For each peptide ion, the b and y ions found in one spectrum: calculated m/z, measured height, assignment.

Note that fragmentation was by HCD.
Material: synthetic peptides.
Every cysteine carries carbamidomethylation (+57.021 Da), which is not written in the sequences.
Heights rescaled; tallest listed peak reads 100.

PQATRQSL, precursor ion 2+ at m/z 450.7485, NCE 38
132.102 | 5 (y1+)
219.134 | 3 (y2+)
226.119 | 26 (b2+)
277.656 | 1 (b5++)
297.156 | 4 (b3+)
347.193 | 3 (y3+)
398.203 | 1 (b4+)
503.294 | 5 (y4+)
554.305 | 3 (b5+)
604.341 | 18 (y5+)
675.378 | 100 (y6+)
682.363 | 1 (b6+)
769.395 | 3 (b7+)
803.437 | 94 (y7+)

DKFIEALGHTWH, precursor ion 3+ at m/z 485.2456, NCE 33
156.077 | 100 (y1+)
244.129 | 9 (b2+)
290.635 | 8 (y4++)
319.146 | 8 (y5++)
342.156 | 7 (y2+)
375.688 | 4 (y6++)
391.198 | 7 (b3+)
409.226 | 1 (b7++)
411.206 | 5 (y7++)
443.204 | 8 (y3+)
475.728 | 6 (y8++)
504.282 | 1 (b4+)
506.267 | 1 (b9++)
580.263 | 4 (y4+)
605.804 | 9 (y10++)
633.324 | 2 (b5+)
637.284 | 14 (y5+)
704.361 | 4 (b6+)
750.368 | 6 (y6+)
821.405 | 7 (y7+)
950.448 | 6 (y8+)

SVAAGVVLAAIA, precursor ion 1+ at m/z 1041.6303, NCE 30
386.203 | 32 (b5+)
485.272 | 100 (b6+)
584.340 | 65 (b7+)
697.424 | 38 (b8+)
768.461 | 48 (b9+)
839.499 | 38 (b10+)

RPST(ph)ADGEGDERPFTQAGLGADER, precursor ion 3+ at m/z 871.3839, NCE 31
175.119 | 12 (y1+)
254.161 | 54 (b2+)
304.162 | 84 (y2+)
341.193 | 3 (b3+)
547.247 | 3 (y5+)
631.312 | 2 (y12++)
676.267 | 4 (b12++)
708.271 | 8 (b6+)
709.363 | 7 (y13++)
717.353 | 4 (y7+)
773.884 | 100 (y14++)
788.390 | 3 (y8+)
859.908 | 14 (y16++)
916.448 | 3 (y9+)
924.430 | 3 (y17++)
952.940 | 38 (y18++)
976.910 | 3 (b18++)
1010.454 | 4 (y19++)
1017.496 | 4 (y10+)
1045.972 | 22 (y20++)
1066.384 | 9 (b10+)
1097.482 | 17 (b21++)
1154.995 | 13 (b22++)
1179.995 | 11 (y22++)
1261.617 | 15 (y12+)

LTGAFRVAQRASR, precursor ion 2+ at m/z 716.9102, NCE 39
175.119 | 100 (y1+)
215.139 | 38 (b2+)
262.151 | 22 (y2+)
272.160 | 18 (b3+)
333.188 | 31 (y3+)
343.198 | 20 (b4+)
489.289 | 9 (y4+)
550.820 | 49 (b10++)
586.338 | 16 (b11++)
617.348 | 9 (y5+)
629.854 | 69 (b12++)
646.367 | 33 (b6+)
660.368 | 7 (y12++)
688.385 | 13 (y6+)
745.436 | 18 (b7+)
787.453 | 13 (y7+)
816.473 | 11 (b8+)
944.531 | 16 (b9+)
1100.632 | 7 (b10+)
1258.702 | 9 (b12+)

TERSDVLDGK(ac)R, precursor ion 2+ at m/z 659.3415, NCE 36
175.119 | 29 (y1+)
231.098 | 7 (b2+)
345.224 | 2 (y2+)
387.199 | 7 (b3+)
402.246 | 100 (y3+)
517.273 | 30 (y4+)
544.296 | 13 (y9++)
589.258 | 27 (b5+)
630.357 | 10 (y5+)
688.326 | 6 (b6+)
729.425 | 24 (y6+)
801.410 | 7 (b7+)
844.452 | 10 (y7+)
916.437 | 41 (b8+)
931.484 | 19 (y8+)
973.458 | 5 (b9+)
1143.564 | 5 (b10+)

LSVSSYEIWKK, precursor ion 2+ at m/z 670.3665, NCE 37
147.113 | 24 (y1+)
201.123 | 82 (b2+)
275.208 | 55 (y2+)
387.224 | 4 (b4+)
433.742 | 5 (y6++)
461.287 | 100 (y3+)
477.258 | 7 (y7++)
520.774 | 14 (y8++)
570.308 | 4 (y9++)
574.371 | 36 (y4+)
613.824 | 4 (y10++)
703.414 | 23 (y5+)
866.477 | 24 (y6+)
953.509 | 35 (y7+)
1040.541 | 89 (y8+)
1139.609 | 18 (y9+)
1226.642 | 20 (y10+)

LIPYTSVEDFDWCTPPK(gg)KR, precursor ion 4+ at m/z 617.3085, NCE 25
175.119 | 6 (y1+)
227.175 | 41 (b2+)
370.232 | 14 (y5++)
396.210 | 4 (y8+++)
420.756 | 5 (y6++)
483.575 | 10 (y10+++)
500.771 | 23 (y7++)
593.811 | 51 (y8++)
642.405 | 2 (y4+)
651.325 | 61 (y9++)
675.371 | 8 (b6+)
724.859 | 36 (y10++)
739.457 | 27 (y5+)
747.353 | 100 (y17+++)
782.372 | 69 (y11++)
840.505 | 8 (y6+)
846.894 | 72 (y12++)
896.428 | 10 (y13++)
939.944 | 14 (y14++)
990.468 | 38 (y15++)
1000.536 | 8 (y7+)
1071.999 | 7 (y16++)

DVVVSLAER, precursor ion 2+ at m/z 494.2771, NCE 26
175.119 | 4 (y1+)
215.103 | 100 (b2+)
304.162 | 4 (y2+)
314.171 | 67 (b3+)
337.695 | 2 (y6++)
375.199 | 14 (y3+)
387.229 | 12 (y7++)
413.239 | 9 (b4+)
488.283 | 13 (y4+)
500.271 | 2 (b5+)
575.315 | 88 (y5+)
674.383 | 77 (y6+)
773.452 | 55 (y7+)

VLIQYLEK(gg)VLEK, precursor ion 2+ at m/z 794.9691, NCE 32
147.113 | 13 (y1+)
213.160 | 97 (b2+)
276.155 | 13 (y2+)
326.244 | 17 (b3+)
389.239 | 20 (y3+)
454.302 | 10 (b4+)
486.790 | 2 (y7++)
488.308 | 16 (y4+)
568.322 | 3 (y8++)
617.366 | 11 (b5+)
632.351 | 8 (y9++)
688.893 | 17 (y10++)
730.450 | 30 (b6+)
745.435 | 4 (y11++)
859.492 | 46 (b7+)
972.572 | 62 (y7+)
1101.630 | 6 (b8+)
1135.636 | 100 (y8+)
1200.699 | 2 (b9+)
1263.694 | 56 (y9+)
1313.783 | 1 (b10+)
1376.778 | 28 (y10+)
1489.862 | 2 (y11+)

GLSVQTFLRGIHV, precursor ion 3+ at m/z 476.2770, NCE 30
118.086 | 3 (y1+)
171.113 | 32 (b2+)
255.145 | 32 (y2+)
258.145 | 8 (b3+)
421.256 | 3 (y7++)
425.251 | 2 (y4+)
471.780 | 15 (y8++)
535.809 | 55 (y9++)
581.352 | 5 (y5+)
585.343 | 19 (y10++)
628.859 | 100 (y11++)
694.436 | 8 (y6+)
841.504 | 11 (y7+)
942.552 | 26 (y8+)
1002.573 | 22 (b9+)
1070.611 | 11 (y9+)

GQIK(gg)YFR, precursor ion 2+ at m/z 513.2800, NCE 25
175.119 | 18 (y1+)
186.087 | 77 (b2+)
299.171 | 17 (b3+)
322.187 | 21 (y2+)
420.740 | 60 (y5++)
484.769 | 23 (y6++)
485.251 | 60 (y3+)
541.309 | 12 (b4+)
704.373 | 8 (b5+)
727.389 | 100 (y4+)
840.473 | 94 (y5+)
851.441 | 9 (b6+)

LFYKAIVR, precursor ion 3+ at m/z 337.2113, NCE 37
175.119 | 83 (y1+)
261.160 | 2 (b2+)
274.187 | 20 (y2+)
293.705 | 5 (y5++)
375.237 | 25 (y6++)
387.271 | 21 (y3+)
458.309 | 100 (y4+)
586.404 | 59 (y5+)
749.467 | 17 (y6+)

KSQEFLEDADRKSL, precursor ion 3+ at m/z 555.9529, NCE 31
132.102 | 13 (y1+)
216.134 | 13 (b2+)
219.134 | 20 (y2+)
252.169 | 27 (y4++)
345.201 | 53 (y6++)
402.714 | 27 (y7++)
467.235 | 27 (y8++)
473.235 | 27 (b4+)
503.330 | 13 (y4+)
523.777 | 13 (y9++)
597.312 | 13 (y10++)
618.357 | 27 (y5+)
620.304 | 60 (b5+)
660.315 | 7 (b11++)
661.833 | 40 (y11++)
689.394 | 33 (y6+)
724.362 | 27 (b12++)
725.862 | 20 (y12++)
733.388 | 40 (b6+)
767.878 | 7 (b13++)
769.378 | 100 (y13++)
804.421 | 67 (y7+)
862.430 | 13 (b7+)
933.464 | 53 (y8+)
977.457 | 13 (b8+)
1046.548 | 13 (y9+)
1193.616 | 7 (y10+)
1322.659 | 7 (y11+)